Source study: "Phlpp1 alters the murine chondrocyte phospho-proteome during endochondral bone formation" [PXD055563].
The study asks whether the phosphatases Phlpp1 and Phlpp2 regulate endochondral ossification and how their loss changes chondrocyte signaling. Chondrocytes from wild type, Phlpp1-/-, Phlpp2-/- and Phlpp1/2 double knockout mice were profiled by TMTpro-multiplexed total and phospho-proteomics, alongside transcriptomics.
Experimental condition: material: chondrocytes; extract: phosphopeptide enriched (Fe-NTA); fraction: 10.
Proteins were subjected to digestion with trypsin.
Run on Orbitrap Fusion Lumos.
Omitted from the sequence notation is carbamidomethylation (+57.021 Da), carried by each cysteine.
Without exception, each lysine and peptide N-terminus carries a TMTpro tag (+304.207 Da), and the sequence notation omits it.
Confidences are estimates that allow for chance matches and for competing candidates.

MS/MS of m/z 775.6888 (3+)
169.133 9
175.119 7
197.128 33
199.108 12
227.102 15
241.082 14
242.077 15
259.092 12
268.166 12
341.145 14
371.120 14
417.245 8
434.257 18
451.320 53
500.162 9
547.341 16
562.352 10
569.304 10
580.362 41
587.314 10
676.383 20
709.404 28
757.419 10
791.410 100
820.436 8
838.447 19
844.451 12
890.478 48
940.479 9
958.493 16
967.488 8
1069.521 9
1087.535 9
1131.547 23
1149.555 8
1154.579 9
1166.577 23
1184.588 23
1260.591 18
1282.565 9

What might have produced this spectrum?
{"EIEDVGS[Phospho]DEEEEEK": 0.99}

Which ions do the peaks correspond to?
ion	m/z
y1+	451.320
y2+	580.362
y3+	709.404
y4+	838.447
y5+	967.488
b1+	434.257
b2+	547.341
b3+	676.383
b4+	791.410
b5+	890.478
y2-H2O+	562.352
y4-H2O+	820.436
b8-H3PO4+	1131.547
b9-H3PO4+	1260.591
internal EE-H2O	241.082
internal EE	259.092